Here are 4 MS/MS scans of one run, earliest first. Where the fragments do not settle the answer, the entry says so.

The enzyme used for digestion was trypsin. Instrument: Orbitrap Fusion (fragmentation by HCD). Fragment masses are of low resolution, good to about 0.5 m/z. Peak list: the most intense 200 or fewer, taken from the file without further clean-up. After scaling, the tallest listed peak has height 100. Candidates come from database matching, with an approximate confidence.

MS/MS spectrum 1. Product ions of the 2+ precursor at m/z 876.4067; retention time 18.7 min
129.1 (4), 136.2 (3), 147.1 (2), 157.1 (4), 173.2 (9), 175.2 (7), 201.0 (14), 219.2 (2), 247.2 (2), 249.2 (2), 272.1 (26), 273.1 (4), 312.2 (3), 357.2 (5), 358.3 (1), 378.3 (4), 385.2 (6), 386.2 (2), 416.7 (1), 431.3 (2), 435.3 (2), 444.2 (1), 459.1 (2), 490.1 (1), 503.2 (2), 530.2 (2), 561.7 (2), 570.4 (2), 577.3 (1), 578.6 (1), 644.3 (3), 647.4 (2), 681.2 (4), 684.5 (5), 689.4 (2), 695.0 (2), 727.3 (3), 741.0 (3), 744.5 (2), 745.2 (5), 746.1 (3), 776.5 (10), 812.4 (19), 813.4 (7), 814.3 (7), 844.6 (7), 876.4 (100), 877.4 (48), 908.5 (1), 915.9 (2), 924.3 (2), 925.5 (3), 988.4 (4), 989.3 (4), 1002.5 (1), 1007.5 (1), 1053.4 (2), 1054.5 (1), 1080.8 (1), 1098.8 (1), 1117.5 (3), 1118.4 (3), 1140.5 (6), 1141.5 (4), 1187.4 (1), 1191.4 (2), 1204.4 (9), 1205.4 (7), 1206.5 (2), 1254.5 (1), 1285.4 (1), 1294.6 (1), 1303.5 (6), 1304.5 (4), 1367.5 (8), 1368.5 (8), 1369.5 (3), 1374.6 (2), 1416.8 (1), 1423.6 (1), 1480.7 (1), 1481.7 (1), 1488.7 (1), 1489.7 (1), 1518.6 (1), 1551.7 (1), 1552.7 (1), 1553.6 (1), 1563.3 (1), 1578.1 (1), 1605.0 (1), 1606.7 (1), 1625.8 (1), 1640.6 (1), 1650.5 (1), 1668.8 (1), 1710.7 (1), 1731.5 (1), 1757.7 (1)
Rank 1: no confident match

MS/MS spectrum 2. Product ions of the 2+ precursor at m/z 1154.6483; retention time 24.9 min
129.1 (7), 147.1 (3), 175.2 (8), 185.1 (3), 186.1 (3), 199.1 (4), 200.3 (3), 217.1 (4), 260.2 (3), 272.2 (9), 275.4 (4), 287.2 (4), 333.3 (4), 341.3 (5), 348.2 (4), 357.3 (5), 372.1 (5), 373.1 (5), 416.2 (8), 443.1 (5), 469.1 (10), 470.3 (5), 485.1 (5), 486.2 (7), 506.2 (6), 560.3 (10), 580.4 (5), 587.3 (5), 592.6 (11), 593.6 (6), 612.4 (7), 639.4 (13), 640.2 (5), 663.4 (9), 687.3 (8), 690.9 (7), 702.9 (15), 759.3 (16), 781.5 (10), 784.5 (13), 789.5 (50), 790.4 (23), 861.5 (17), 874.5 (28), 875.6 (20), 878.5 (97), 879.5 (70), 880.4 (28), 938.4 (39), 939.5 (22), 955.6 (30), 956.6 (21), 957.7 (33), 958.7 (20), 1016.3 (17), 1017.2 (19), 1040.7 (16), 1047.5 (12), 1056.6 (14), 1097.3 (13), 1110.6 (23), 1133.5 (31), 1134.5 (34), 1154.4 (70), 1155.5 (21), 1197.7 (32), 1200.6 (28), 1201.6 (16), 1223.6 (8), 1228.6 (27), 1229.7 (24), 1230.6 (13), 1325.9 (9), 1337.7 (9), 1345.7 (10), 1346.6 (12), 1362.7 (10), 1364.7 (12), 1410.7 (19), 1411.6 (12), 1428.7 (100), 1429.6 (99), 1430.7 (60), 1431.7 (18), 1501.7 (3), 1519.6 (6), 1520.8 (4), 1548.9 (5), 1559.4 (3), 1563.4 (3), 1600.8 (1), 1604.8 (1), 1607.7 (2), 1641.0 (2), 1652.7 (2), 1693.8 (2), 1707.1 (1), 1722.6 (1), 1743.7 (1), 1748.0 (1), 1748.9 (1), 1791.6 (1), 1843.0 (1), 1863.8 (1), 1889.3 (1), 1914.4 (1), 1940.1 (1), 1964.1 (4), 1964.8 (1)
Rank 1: unidentified

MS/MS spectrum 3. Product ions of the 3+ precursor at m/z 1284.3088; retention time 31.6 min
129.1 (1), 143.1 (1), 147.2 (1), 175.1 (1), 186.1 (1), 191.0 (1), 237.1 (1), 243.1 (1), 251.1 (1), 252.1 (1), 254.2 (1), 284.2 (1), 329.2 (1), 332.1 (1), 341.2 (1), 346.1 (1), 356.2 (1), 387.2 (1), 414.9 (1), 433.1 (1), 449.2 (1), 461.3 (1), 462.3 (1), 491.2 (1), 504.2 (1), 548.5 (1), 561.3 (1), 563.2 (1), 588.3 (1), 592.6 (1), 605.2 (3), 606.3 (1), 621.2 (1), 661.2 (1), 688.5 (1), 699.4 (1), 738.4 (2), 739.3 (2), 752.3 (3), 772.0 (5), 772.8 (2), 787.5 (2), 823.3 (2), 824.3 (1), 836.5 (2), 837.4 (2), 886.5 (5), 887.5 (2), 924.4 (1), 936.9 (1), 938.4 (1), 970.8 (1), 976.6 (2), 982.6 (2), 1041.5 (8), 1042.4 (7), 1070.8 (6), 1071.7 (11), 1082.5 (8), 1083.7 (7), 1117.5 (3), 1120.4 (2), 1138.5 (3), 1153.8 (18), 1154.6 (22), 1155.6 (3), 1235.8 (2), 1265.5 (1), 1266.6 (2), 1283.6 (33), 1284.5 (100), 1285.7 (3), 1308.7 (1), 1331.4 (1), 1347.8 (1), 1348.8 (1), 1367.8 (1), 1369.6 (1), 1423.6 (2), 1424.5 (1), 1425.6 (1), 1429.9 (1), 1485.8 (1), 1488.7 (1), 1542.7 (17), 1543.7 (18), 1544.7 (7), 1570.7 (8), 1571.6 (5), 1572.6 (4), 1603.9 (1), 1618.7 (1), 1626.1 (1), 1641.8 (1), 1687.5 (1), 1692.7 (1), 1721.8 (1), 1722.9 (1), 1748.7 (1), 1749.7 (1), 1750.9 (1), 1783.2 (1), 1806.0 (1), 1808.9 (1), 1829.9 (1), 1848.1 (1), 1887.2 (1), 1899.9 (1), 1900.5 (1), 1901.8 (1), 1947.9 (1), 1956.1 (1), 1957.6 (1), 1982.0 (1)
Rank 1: unassigned

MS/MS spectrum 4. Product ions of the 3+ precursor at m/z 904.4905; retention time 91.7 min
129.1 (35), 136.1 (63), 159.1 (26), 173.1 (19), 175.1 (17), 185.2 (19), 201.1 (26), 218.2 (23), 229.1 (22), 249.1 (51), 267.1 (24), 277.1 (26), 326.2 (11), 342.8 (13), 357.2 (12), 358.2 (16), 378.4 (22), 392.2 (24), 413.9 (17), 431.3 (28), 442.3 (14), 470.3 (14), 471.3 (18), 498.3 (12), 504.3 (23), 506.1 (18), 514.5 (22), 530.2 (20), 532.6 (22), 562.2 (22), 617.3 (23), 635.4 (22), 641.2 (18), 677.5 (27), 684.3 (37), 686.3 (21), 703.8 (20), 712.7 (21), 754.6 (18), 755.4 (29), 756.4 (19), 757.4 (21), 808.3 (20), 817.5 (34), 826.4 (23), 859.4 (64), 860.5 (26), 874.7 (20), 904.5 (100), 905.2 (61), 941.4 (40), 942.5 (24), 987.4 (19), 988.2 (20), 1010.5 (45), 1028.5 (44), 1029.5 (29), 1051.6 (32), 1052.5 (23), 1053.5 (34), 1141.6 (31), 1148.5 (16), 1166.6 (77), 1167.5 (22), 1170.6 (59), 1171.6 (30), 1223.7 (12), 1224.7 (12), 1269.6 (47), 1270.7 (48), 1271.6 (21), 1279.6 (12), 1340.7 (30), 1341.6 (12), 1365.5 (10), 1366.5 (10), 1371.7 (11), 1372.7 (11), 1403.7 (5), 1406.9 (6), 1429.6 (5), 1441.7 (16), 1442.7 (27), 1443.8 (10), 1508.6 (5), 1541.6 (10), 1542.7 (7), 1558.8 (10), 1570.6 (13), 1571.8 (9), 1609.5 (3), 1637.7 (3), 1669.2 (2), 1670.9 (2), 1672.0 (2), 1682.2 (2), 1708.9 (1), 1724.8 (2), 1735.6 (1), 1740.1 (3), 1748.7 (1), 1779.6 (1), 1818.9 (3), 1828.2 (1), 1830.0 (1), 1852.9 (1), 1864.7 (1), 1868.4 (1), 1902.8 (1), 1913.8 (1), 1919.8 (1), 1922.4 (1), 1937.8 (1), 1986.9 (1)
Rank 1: unknown